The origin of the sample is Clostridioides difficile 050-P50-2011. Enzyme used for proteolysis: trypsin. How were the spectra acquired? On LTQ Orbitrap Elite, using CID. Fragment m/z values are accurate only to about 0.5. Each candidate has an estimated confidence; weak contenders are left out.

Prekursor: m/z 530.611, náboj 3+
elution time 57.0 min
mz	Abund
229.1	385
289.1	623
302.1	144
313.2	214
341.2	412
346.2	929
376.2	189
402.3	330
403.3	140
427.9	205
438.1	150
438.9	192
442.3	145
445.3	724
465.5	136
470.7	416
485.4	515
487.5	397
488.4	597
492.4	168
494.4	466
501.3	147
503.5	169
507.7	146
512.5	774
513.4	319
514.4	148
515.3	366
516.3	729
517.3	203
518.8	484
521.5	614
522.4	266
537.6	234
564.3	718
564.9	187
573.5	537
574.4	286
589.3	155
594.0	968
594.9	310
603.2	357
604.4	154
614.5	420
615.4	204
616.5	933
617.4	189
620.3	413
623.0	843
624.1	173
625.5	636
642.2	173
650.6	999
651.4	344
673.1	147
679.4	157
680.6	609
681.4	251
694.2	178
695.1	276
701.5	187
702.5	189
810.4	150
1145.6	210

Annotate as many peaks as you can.
289.1 -> y2 +NR; 346.2 -> y3 +G; 445.3 -> y4 +V; 516.3 -> y5 +A; 625.5 -> y12++; 341.2 -> b4; 438.1 -> b5 +P; 810.4 -> b9; 487.5 -> b10++ +Y; 1145.6 -> b12 +TA; 573.5 -> b12++; 623.0 -> b13++ +V; 673.1 -> y13-H2O++; 701.5 -> y14-H2O++; 313.2 -> a4; 564.3 -> b7-H2O or b12-H2O++; 517.3 -> y5 13C

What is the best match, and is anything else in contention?
  VAGLPSGLDYTAVGNR, 90%

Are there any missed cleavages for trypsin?
It has none.